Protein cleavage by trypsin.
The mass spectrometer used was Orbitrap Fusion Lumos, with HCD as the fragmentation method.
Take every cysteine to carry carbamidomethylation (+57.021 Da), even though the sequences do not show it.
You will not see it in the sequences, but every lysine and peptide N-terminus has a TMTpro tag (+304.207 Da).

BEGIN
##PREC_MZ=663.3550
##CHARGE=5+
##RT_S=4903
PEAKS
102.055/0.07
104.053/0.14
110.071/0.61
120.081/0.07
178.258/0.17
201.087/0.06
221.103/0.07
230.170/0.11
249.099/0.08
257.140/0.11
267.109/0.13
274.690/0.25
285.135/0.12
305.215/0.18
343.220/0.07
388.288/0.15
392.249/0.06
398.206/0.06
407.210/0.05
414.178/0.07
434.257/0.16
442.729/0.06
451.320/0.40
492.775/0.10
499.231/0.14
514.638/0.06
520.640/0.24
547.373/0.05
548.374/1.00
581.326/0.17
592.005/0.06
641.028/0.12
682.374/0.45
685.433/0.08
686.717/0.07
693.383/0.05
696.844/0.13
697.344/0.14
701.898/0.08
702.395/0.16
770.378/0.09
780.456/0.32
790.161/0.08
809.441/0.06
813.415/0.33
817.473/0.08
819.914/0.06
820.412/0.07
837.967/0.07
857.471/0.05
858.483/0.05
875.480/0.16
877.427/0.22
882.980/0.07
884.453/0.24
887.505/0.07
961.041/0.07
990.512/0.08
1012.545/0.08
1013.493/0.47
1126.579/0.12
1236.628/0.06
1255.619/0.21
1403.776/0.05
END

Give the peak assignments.
y_1 +K (451.320); y_2 +P (548.374); y_2^2 (274.690); y_3 +H (685.433); y_3^2 (343.220); y_8^2 (780.456); y_8^3 (520.640); y_9^2 +D (837.967); y_10^2 +V (887.505); y_10^3 (592.005); y_11^2 +F (961.041); y_11^3 (641.028); y_12^3 +H (686.717); b_1 +E (434.257); b_2 +F (581.326); b_3 +T (682.374); b_4 +M (813.415); b_5 +A (884.453); b_6 +E (1013.493); b_7 +I (1126.579); b_8 +E (1255.619); b_9^2 +H (696.844); b_10^2 +F (770.378); b_11^2 +V (819.914); b_12^2 +D (877.427); int. AE (201.087); int. EH-H2O (249.099); int. HF-CO (257.140); int. EH (267.109); int. HF (285.135); int. EHF (414.178); int. HFVD (499.231); int. PTEKD (875.480); int. PTEKDH (1012.545); imm E (102.055); imm M (104.053); imm H (110.071); imm F (120.081); tag ion (305.215); b_9^2+i (697.344); b_11^2+i (820.412)

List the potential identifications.
EFTMAEIEHFVDPTEKDHPK
Estimated confidence: 0.99

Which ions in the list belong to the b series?
b1, b2, b3, b4, b5, b6, b7, b8, b9, b10, b11 and b12.